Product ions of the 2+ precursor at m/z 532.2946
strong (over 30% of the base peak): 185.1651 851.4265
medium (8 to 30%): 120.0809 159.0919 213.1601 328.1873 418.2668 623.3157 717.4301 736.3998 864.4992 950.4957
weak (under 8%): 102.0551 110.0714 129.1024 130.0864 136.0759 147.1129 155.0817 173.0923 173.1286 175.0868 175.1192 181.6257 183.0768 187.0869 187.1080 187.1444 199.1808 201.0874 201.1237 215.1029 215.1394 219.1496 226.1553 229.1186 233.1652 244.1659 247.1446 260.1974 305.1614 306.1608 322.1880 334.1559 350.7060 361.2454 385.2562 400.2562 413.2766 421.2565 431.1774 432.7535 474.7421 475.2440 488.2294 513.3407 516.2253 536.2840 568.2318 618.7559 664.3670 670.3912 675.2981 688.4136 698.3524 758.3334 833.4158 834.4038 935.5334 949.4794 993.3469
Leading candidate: IVDISDVFR
Reliability: 99%
Chemical formula: C48H78N12O15 | Share of listed intensity explained: 68% | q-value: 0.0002 | Species: Cricetulus griseus | Observed mass: 1062.575 Da
Fragment ions:
- y1 +R, 175.12
- y2 +F, 322.19
- y3 +V, 421.26
- y4 +D, 536.28
- y5 +S, 623.32
- y6 +I, 736.40
- y7 +D, 851.43
- y8 +V, 950.50
- b2 +IV, 213.16
- b3 +D, 328.19
- y2-NH3, 305.16
- y7-H2O, 833.42
- y7-NH3, 834.40
- a2, 185.17
- internal IS-CO, 173.13
- internal VD-CO, 187.11
- internal IS, 201.12
- internal VD, 215.10
- internal VF-CO, 219.15
- internal DI, 229.12
- internal VF, 247.14
- internal DISD, 431.18
- immonium F, 120.08
Likely interfering peptide: EAFWLGTLK (2+), giving y1 147.11, b2 201.09, y2 260.20, y3 361.25, y4 418.27, y6 717.43, y7 864.50, y8 935.53

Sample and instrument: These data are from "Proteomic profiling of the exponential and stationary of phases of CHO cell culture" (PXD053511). The sample derives from Cricetulus griseus. Protein cleavage by trypsin. The spectra come from Orbitrap Eclipse, and fragmentation was by HCD.